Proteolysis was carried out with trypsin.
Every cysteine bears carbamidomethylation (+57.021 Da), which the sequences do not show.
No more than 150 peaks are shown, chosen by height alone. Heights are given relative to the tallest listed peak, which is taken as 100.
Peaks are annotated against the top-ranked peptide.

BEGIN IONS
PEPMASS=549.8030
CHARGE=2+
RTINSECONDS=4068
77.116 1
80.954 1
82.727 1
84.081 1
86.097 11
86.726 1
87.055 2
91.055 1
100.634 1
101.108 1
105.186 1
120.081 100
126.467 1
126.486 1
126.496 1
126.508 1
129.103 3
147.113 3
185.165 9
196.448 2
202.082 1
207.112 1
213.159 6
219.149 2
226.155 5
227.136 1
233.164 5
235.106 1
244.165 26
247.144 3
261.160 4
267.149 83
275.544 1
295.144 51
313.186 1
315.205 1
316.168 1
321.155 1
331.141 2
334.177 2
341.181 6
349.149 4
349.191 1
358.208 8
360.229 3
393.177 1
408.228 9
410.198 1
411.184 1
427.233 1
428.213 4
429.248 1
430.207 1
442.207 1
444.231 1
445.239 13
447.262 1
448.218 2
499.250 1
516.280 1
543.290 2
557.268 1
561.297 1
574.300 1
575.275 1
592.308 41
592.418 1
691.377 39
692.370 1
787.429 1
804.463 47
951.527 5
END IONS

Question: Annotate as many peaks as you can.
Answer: y1 +K (147.113); y2 +P (244.165); y3 +N (358.208); y4 +S (445.239); y5 +F (592.308); y6 +V (691.377); y7 +L (804.463); y8 +F (951.527); b2 +FF (295.144); b3 +L (408.228); y1-H2O (129.103); y2-H2O (226.155); y2-NH3 (227.136); y3-NH3 (341.181); y4-H2O (427.233); y4-NH3 (428.213); y5-H2O (574.300); y7-NH3 (787.429); a2 (267.149); internal LV-CO (185.165); internal SN (202.082); internal FS-CO (207.112); internal LV (213.159); internal VF-CO (219.149); internal FL-CO (233.164); internal FS (235.106); internal VF (247.144); internal FL (261.160); internal VFS-H2O (316.168); internal FSN-H2O (331.141); internal VFS (334.177); internal FSN (349.149); internal FLV (360.229); internal LVFS (447.262); internal VFSN (448.218); K-NH3 immonium (84.081); L/I immonium (86.097); N immonium (87.055); K immonium (101.108); F immonium (120.081)

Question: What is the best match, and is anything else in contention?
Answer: {"FFLVFSNPK": 0.99}

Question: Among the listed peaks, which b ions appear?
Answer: b2 and b3.

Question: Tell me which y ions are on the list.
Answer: y1, y2, y3, y4, y5, y6, y7 and y8.

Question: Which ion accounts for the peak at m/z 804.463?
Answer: The peak at m/z 804.463 comes from y7, that is, the last 7 residues (LVFSNPK), charge 1+.